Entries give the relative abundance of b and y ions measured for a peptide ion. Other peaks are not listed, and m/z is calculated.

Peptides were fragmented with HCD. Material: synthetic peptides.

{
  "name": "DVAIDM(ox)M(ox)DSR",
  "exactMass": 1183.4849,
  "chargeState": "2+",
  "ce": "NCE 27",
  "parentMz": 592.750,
  "MZ": [175.119, 215.103, 262.151, 286.140, 336.128, 377.178, 393.641, 399.224, 450.184, 485.702, 514.251, 524.213, 535.236, 661.286, 671.249, 786.276, 808.322, 899.360, 923.349, 970.397],
  "ab": [2, 62, 15, 76, 2, 3, 15, 7, 21, 47, 1, 6, 1, 1, 16, 100, 1, 38, 1, 46],
  "ion": ["y1", "b2", "y2", "b3", "y5++", "y3", "y6++", "b4", "y7++", "y8++", "b5", "y4", "y9++", "b6", "y5", "y6", "b7", "y7", "b8", "y8"]
}

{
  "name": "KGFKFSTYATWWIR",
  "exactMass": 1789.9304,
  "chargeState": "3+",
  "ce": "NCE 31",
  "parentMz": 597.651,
  "MZ": [175.119, 288.203, 330.684, 333.192, 381.208, 416.727, 461.287, 474.282, 480.253, 498.259, 515.771, 566.295, 608.355, 660.362, 695.388, 729.880, 761.409, 796.435, 803.414, 831.925, 832.446, 959.499, 995.510, 1030.536, 1096.557, 1131.583, 1183.589, 1330.658],
  "ab": [27, 19, 9, 9, 12, 3, 10, 84, 10, 5, 6, 6, 4, 77, 7, 4, 100, 14, 6, 11, 92, 10, 20, 12, 6, 5, 6, 5],
  "ion": ["y1", "y2", "y4++", "b3", "y5++", "y6++", "b4", "y3", "b8++", "y7++", "b9++", "b10++", "b5", "y4", "b6", "y11++", "y5", "b7", "y12++", "y13++", "y6", "b8", "y7", "b9", "y8", "b10", "y9", "y10"]
}

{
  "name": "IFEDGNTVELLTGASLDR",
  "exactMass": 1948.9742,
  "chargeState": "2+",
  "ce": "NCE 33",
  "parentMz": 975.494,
  "MZ": [175.119, 261.160, 290.146, 390.202, 403.230, 490.262, 505.229, 561.299, 562.251, 618.321, 676.294, 719.368, 777.341, 832.452, 945.536, 1005.452, 1074.579, 1173.647, 1274.695, 1388.738, 1445.759, 1560.786, 1689.829],
  "ab": [37, 40, 9, 8, 8, 27, 6, 10, 2, 54, 4, 79, 5, 66, 58, 3, 100, 47, 32, 11, 18, 14, 7],
  "ion": ["y1", "b2", "y2", "b3", "y3", "y4", "b4", "y5", "b5", "y6", "b6", "y7", "b7", "y8", "y9", "b9", "y10", "y11", "y12", "y13", "y14", "y15", "y16"]
}

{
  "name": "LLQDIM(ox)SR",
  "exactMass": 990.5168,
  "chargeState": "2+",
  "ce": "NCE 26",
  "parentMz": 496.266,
  "MZ": [175.119, 227.175, 261.639, 262.151, 355.234, 383.182, 409.186, 439.724, 522.270, 583.345, 637.297, 765.356, 878.440],
  "ab": [2, 34, 2, 9, 7, 34, 10, 20, 11, 1, 41, 100, 9],
  "ion": ["y1", "b2", "y4++", "y2", "b3", "y6++", "y3", "y7++", "y4", "b5", "y5", "y6", "y7"]
}